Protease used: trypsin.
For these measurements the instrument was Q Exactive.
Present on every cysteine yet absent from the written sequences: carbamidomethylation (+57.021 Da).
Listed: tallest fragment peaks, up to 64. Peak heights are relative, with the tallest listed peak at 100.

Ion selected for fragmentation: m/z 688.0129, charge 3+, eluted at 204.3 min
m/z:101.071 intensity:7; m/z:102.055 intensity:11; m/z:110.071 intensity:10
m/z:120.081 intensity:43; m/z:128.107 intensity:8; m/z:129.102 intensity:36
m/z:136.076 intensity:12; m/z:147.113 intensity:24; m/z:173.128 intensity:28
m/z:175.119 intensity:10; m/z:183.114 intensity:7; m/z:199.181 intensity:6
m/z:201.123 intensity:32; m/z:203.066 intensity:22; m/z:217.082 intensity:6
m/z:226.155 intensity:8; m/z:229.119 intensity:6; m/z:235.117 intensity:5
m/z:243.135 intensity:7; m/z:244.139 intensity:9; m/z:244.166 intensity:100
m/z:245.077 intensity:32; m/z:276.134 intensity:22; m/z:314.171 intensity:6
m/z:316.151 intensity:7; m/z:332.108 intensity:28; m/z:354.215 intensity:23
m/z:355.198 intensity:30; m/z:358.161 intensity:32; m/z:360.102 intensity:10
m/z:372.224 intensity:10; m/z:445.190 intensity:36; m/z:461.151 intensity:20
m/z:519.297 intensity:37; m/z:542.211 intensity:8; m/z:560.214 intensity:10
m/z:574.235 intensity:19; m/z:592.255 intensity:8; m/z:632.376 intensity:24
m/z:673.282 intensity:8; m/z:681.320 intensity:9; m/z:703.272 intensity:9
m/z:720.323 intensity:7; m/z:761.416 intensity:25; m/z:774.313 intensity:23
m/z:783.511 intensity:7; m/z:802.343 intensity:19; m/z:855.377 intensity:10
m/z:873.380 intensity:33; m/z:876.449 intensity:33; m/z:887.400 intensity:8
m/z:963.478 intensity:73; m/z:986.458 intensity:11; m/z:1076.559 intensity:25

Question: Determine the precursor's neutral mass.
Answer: From (m/z − 1.00728) × 3 we get 2061.017 Da.

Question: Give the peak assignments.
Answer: imm. Q = 101.071, imm. E = 102.055, imm. F = 120.081, y1-18 = 129.102, y1 = 147.113, a2 = 173.128, b2-18 = 183.114, b2 = 201.123, internal SD = 203.066, internal TD = 217.082, y2-18 = 226.155, internal DI = 229.119, internal IE = 243.135, y2 = 244.166, internal DE = 245.077, internal FQ = 276.134, internal IEA = 314.171, b3 = 316.151, internal SDE = 332.108, y3-18 = 354.215, y3-17 = 355.198, internal EDI = 358.161, internal DED = 360.102, y3 = 372.224, b4 = 445.190, internal TDED = 461.151, y4 = 519.297, b5-18 = 542.211, b5 = 560.214, y5 = 632.376, y6 = 761.416, b7 = 802.343, b8-18 = 855.377, b8 = 873.380, y7 = 876.449, y8 = 963.478, b9 = 986.458, y9 = 1076.559

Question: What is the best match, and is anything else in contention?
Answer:
#1 VTDEDIEALLSDEIFQPK (confident, 99%)